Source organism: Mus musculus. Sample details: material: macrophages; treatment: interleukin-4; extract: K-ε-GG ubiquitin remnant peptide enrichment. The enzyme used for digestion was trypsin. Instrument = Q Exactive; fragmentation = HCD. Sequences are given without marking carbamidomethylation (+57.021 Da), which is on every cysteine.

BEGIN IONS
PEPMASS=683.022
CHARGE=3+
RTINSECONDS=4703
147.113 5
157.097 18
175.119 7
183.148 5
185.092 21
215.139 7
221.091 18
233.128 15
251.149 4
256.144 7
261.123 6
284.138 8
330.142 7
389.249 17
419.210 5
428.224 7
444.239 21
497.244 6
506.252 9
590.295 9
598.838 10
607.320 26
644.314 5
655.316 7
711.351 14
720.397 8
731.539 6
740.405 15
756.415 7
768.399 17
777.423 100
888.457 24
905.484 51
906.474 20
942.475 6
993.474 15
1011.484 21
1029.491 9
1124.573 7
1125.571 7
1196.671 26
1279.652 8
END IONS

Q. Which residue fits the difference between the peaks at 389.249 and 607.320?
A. The residue matching the gap of 218.071 is tryptophan (W) with dioxidation, residue mass 218.069.

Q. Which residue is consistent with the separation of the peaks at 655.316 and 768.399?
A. Taking the difference yields 113.083, in agreement with leucine or isoleucine (L/I), residue mass 113.084.

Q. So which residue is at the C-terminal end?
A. R = arginine.

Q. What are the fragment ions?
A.
157.10  a2
175.12  y1
185.09  b2
215.14  internal TI
251.15  internal HL
389.25  y3
419.21  b8-H2O 2+
428.22  b8 2+
444.24  y7-H2O 2+
506.25  b10-H2O 2+
590.30  y4-NH3
607.32  y4
655.32  b6
720.40  y5
740.41  a7
756.42  y13-H2O 2+
768.40  b7
777.42  y6
888.46  y7-NH3
905.48  y7
942.48  b9
1011.48  b10-H2O
1029.49  b10
1124.57  b11-H2O
1125.57  b11-H2O isotope
1279.65  y11

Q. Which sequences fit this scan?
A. SPVFSHLSSSLQGLW[Dioxidation]TIR
Probability: 90%
Could also be: none

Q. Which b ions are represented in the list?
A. b2, b6, b7, b8, b9 and b10.

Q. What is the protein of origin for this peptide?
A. ATP-binding cassette sub-family C member 4 (Abcc4, E9Q236), residues 898 to 915.